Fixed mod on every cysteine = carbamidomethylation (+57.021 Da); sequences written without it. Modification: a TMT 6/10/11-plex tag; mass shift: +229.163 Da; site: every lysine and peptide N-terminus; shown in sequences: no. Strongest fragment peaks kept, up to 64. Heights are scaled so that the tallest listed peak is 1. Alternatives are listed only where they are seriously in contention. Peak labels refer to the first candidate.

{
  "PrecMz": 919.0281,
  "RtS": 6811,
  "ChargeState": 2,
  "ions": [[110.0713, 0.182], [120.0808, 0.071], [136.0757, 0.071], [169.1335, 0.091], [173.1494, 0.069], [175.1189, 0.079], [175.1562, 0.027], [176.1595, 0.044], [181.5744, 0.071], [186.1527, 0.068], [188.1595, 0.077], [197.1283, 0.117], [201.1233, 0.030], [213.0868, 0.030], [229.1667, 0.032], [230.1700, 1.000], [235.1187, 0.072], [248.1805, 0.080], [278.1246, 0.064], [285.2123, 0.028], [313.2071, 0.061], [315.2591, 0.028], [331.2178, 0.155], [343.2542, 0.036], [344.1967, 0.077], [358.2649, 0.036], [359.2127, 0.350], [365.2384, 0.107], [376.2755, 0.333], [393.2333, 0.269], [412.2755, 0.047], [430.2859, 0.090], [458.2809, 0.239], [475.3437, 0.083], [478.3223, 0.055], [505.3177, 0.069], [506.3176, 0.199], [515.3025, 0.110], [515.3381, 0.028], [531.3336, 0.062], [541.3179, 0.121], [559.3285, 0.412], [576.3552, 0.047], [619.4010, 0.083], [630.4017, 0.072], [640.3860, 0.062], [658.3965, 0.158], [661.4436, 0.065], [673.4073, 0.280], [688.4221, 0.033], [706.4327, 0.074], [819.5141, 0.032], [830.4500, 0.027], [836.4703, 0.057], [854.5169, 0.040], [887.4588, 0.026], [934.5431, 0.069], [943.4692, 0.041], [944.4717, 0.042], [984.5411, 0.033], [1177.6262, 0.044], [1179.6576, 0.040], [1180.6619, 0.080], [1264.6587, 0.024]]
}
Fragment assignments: {"y1": 376.28, "y2": 505.32, "y3": 576.36, "y4": 673.41, "y5": 836.47, "y8": 1179.66, "b1": 359.21, "b2": 458.28, "b3": 559.33, "b4": 658.40, "b6": 854.52, "y1-18": 358.26, "b3-18": 541.32, "b4-18": 640.39, "a1": 331.22, "a2": 430.29, "a3": 531.33, "a4": 630.40, "int PVF": 344.20, "Imm-F": 120.08, "Imm-Y": 136.08, "intact tag": 230.17}
Potential peptides:
1) EVTVPVFYPAEK - 99%
Mods: only the fixed ones
Calculated mass: 1836.0439 Da
Mass error: -1.2 ppm
Intensity explained: 57%
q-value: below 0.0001
Protein match: Cell surface glycoprotein MUC18 (Mcam, Q8R2Y2)
Residues: 242-253
Organism: Mus musculus
Neutral mass: 1836.042 Da

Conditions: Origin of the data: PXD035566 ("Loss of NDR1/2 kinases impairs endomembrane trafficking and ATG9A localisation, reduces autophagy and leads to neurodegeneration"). The material is from Mus musculus. Recorded for this sample: strain: C57BL/6J background; material: hippocampus; time: postnatal day 20; extract: total proteome (phospho-enrichment flow-through), high-pH reversed-phase fraction; tmt mix: 5 control and 5 Ndr1/2 double knockout hippocampi; fraction: high-pH fraction 4. Enzymatic digestion was performed using trypsin. Fragment spectra were generated by HCD and measured on Orbitrap Eclipse.